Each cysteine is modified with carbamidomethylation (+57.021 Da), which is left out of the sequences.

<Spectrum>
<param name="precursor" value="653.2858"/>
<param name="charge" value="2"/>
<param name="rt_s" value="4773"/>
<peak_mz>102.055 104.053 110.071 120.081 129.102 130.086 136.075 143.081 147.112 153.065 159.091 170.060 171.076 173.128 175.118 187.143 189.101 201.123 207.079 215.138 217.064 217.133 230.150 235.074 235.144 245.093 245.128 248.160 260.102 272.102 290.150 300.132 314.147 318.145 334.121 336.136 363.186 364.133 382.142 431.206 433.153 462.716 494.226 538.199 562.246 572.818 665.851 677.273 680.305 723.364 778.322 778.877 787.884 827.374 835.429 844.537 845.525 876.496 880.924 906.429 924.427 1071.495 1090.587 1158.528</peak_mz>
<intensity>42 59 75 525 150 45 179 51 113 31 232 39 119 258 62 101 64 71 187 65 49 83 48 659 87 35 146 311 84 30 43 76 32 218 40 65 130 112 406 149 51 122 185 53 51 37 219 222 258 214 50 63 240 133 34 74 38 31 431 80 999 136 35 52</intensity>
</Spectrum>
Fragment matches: 147.11 -> y1, 248.16 -> y2, 363.19 -> y3, 494.23 -> y4, 680.31 -> y5, 827.37 -> y6, 924.43 -> y7, 462.72 -> y7(2+), 1071.50 -> y8, 1158.53 -> y9, 235.07 -> b2, 382.14 -> b3, 129.10 -> y1-H2O, 130.09 -> y1-NH3, 230.15 -> y2-H2O, 171.08 -> b2-CH4SO, 217.06 -> b2-H2O, 318.15 -> b3-CH4SO, 364.13 -> b3-H2O, 207.08 -> a2, 217.13 -> int FP-CO, 245.13 -> int FP, 431.21 -> int PFW, 433.15 -> int WMD, 562.25 -> int PFWM, 677.27 -> int PFWMD, 778.32 -> int PFWMDT, 104.05 -> imm. M, 120.08 -> imm. F, 159.09 -> imm. W
Match: M(+15.99)SFPFWMDTK - firm
Molecular formula: C61H84N12O16S2
Calculated monoisotopic mass: 1304.5570 Da
Bond coverage: 9 of 9
Measured neutral mass: 1304.557 Da

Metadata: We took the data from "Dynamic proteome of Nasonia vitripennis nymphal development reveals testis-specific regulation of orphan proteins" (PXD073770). The sample originates from Nasonia vitripennis. Proteolytic enzyme: trypsin. The mass spectrometer used for acquisition was Q Exactive HF.